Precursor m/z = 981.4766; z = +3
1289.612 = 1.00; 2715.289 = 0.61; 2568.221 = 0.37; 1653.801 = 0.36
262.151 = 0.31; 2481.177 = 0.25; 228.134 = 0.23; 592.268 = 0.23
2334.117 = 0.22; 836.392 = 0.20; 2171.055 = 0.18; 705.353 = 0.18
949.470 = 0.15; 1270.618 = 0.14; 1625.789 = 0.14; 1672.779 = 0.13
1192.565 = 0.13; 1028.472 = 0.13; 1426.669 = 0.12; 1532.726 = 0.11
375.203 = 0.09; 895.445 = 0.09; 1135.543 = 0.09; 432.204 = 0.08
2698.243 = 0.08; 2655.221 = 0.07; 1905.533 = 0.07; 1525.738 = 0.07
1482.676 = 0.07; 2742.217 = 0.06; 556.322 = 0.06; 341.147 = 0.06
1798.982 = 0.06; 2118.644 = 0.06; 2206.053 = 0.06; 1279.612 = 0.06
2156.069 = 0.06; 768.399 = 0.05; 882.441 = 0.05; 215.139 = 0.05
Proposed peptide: NIFSFYLNRDPTGQPGGELMLGGTDSR (99%)
Modifications: none
Cleavages seen: 15 of 26
Observed mass: 2941.408 Da
Order taken from the database: N1-I2, L7-D10, P11-G13, G17-E18, G22-D25, S26-R27
Peak identities:
1289.612  y13
2715.289  y25
2568.221  y24
1653.801  b14
262.151  y2
2481.177  y23
228.134  b2
592.268  y6
2334.117  y22
836.392  y8
2171.055  y21
705.353  y7
949.470  y9
1270.618  b10
1672.779  y17
1192.565  y12
375.203  b3
895.445  b16-H2O²⁺
1135.543  y11
2698.243  y25-NH3
1525.738  b13
341.147  int(PGGE)

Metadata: Sample origin: Rattus norvegicus. Proteolysis: trypsin. Recorded on Q Exactive.